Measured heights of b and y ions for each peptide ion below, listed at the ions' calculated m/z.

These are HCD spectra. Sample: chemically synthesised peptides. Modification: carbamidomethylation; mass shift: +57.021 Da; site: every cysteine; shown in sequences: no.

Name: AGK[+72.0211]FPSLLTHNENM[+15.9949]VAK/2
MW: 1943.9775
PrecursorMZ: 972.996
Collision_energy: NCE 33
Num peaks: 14
147.11 5 y1
218.15 7 y2
329.18 100 b3
476.25 6 b4
578.30 2 y5
643.33 3 y11 2+
735.37 10 y13 2+
821.38 5 y7
958.44 8 y8
1059.49 11 y9
1172.57 9 y10
1285.66 2 y11
1372.69 4 y12
1469.74 19 y13

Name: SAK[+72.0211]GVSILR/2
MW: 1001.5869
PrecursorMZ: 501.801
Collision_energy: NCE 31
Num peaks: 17
159.08 18 b2
175.12 13 y1
258.14 6 b5 2+
288.20 9 y2
359.19 28 b3
401.29 4 y3
416.21 5 b4
422.77 35 y7 2+
458.28 3 y8 2+
488.32 29 y4
515.28 1 b5
587.39 16 y5
602.31 1 b6
644.41 100 y6
828.48 1 b8
844.53 34 y7
915.56 1 y8

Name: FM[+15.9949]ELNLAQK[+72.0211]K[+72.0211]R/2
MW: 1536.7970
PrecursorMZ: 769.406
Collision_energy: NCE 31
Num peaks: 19
175.12 50 y1
295.11 58 b2
375.24 23 y2
424.15 63 b3
444.27 5 y6 2+
501.29 4 y7 2+
537.24 15 b4
575.35 34 y3
582.29 1 b9 2+
651.28 9 b5
703.41 42 y4
764.36 8 b6
774.45 100 y5
835.40 1 b7
887.53 44 y6
1001.57 85 y7
1114.66 36 y8
1163.58 1 b9
1243.70 57 y9

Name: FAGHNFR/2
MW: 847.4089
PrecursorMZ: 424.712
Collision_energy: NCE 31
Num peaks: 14
175.12 19 y1
219.11 27 b2
276.13 5 b3
287.15 46 y4 2+
315.66 72 y5 2+
322.19 11 y2
351.18 73 y6 2+
413.19 3 b4
436.23 38 y3
527.24 2 b5
573.29 21 y4
630.31 100 y5
674.30 1 b6
701.35 44 y6

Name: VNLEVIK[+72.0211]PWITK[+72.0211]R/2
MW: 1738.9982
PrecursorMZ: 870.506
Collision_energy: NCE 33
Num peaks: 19
175.12 9 y1
214.12 32 b2
327.20 14 b3
375.24 2 y2
436.75 2 y6 2+
456.25 22 b4
476.28 8 y3
536.81 2 y7 2+
555.31 8 b5
589.37 3 y4
668.40 2 b6
775.45 4 y5
868.51 1 b7
872.50 100 y6
1072.61 40 y7
1185.70 43 y8
1284.77 23 y9
1413.81 12 y10
1526.89 3 y11

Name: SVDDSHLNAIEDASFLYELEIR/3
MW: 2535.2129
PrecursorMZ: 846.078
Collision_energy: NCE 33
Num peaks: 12
175.12 90 y1
187.11 29 b2
288.20 75 y2
530.33 25 y4
659.37 33 y5
822.44 100 y6
935.52 57 y7
939.42 54 b9
939.43 54 b17 2+
1052.50 21 b10
1082.59 37 y8
1169.62 34 y9

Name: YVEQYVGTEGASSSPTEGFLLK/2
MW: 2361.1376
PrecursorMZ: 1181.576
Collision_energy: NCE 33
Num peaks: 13
147.11 57 y1
260.20 55 y2
263.14 100 b2
373.28 30 y3
392.18 38 b3
520.24 51 b4
577.37 64 y5
683.30 44 b5
904.51 82 y8
1078.58 28 y10
1165.61 40 y11
1293.67 81 y13
1580.78 52 y16

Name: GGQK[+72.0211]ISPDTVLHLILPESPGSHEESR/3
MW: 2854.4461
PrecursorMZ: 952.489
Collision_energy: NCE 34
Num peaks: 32
115.05 4 b2
175.12 29 y1
243.11 20 b3
262.15 6 y2
391.19 3 y3
443.22 50 b4
449.70 6 y8 2+
493.22 3 y9 2+
520.24 4 y4
556.31 8 b5
606.27 5 y11 2+
744.33 2 y6
801.35 3 y7
844.42 9 y15 2+
898.40 18 y8
985.43 14 y9
1058.54 2 y19 2+
1107.06 10 y20 2+
1114.48 5 y10
1150.58 26 y21 2+
1207.12 13 y22 2+
1211.53 100 y11
1305.68 2 b12
1307.18 3 y23 2+
1324.61 36 y12
1418.76 2 b13
1437.70 31 y13
1531.85 2 b14
1550.78 16 y14
1644.93 3 b15
1687.84 10 y15
1800.92 2 y16

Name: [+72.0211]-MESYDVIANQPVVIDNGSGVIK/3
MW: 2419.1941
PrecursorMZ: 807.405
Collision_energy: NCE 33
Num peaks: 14
147.11 15 y1
260.20 9 y2
416.29 7 y4
560.34 9 y6
599.35 13 y12 2+
674.38 20 y7
789.41 38 y8
797.30 10 b6
902.49 43 y9
910.39 4 b7
1001.56 51 y10
1100.63 9 y11
1197.68 100 y12
1510.82 8 y15